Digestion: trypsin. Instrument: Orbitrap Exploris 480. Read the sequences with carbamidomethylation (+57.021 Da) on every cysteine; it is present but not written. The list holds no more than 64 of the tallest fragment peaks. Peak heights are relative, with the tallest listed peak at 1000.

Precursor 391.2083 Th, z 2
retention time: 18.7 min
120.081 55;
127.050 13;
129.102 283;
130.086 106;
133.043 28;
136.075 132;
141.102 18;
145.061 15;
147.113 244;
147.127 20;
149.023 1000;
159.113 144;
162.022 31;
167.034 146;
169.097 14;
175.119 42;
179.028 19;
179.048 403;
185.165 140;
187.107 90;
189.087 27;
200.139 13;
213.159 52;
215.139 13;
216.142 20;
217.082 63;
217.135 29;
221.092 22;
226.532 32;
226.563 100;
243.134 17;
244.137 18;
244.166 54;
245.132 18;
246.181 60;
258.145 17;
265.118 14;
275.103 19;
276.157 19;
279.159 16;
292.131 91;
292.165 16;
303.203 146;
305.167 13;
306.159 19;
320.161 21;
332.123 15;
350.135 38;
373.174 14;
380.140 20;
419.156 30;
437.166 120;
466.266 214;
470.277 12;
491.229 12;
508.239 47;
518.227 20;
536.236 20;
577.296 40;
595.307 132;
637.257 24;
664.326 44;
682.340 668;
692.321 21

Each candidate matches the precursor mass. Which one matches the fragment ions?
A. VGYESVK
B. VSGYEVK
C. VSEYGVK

Candidate C.

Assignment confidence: 99%
Labelled peaks:
682.34 → y6
129.10 → y1-H2O
147.11 → y1
466.27 → y4
303.20 → y3
159.11 → a2
595.31 → y5
136.08 → immonium Y
437.17 → SEYG internal
130.09 → y1-NH3
187.11 → b2
246.18 → y2
508.24 → a5
664.33 → y6-H2O
577.30 → y5-H2O
350.14 → EYG internal
320.16 → YGV internal
518.23 → b5-H2O
536.24 → b5
332.12 → EYG-H2O internal
169.10 → b2-H2O